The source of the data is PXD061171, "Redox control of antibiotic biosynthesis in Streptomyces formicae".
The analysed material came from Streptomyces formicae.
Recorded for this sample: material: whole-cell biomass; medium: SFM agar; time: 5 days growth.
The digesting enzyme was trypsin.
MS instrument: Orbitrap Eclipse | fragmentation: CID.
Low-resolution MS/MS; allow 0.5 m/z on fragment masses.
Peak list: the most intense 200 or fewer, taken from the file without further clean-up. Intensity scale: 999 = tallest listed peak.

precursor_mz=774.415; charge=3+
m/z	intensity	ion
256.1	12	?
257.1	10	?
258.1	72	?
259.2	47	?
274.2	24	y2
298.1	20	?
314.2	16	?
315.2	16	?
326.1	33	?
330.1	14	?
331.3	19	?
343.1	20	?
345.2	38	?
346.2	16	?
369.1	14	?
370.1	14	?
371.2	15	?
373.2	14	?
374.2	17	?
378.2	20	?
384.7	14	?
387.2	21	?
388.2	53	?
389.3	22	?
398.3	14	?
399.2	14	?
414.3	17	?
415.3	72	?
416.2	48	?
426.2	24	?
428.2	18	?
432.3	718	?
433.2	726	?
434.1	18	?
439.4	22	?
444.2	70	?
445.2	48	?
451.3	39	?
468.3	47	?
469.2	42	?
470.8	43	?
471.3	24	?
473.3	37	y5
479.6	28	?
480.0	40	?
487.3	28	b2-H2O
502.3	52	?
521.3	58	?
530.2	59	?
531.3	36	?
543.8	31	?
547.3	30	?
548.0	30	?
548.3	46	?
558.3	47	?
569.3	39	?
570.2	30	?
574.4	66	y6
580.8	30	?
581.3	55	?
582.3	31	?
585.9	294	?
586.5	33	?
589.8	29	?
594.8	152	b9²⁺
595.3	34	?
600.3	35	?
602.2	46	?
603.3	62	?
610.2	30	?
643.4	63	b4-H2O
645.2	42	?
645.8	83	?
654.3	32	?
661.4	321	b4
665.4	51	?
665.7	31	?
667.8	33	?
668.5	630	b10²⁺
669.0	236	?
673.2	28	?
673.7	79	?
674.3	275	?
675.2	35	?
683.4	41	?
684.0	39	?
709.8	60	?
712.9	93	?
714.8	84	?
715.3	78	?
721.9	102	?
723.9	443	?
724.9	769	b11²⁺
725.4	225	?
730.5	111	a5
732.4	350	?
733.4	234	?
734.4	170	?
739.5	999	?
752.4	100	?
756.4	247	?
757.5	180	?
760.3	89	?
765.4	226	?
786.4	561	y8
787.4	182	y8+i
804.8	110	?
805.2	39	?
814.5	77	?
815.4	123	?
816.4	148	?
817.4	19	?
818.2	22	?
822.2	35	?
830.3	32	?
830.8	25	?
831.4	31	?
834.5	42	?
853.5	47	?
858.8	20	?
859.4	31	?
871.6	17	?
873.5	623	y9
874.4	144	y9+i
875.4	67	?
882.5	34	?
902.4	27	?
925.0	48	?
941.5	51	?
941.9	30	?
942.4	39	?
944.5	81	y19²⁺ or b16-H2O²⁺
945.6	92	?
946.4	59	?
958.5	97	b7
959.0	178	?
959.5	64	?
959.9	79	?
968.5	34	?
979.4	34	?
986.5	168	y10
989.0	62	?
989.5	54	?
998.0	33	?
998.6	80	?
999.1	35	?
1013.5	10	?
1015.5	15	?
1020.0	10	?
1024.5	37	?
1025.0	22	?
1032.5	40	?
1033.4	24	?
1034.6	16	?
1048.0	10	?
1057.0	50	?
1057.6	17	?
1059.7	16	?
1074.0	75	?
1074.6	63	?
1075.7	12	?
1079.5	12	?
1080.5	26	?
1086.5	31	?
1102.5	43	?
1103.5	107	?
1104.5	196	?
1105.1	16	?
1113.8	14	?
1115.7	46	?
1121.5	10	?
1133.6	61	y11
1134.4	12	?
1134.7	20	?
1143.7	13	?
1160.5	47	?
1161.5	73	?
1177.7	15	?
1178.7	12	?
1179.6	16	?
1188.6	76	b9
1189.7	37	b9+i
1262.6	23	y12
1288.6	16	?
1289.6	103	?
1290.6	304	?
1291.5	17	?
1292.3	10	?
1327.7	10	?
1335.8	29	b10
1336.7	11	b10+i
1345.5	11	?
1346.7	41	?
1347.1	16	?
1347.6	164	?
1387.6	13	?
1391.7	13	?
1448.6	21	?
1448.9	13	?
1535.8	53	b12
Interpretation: [+304.2071]-EAGVPTVTEFLSPDTGAAVR (confidence 0.99)
PTMs: a TMTpro tag on the N-terminus
Chemical formula: C96[13C]7H166N24[15N]2O34
Calculated monoisotopic mass: 2320.2235 Da
Bond coverage: 10 of 19
Protein's organism: Streptomyces formicae
Order not fixed by the main ion series: E1-V4, P5-V7, P13-D14, G16-A18, V19-R20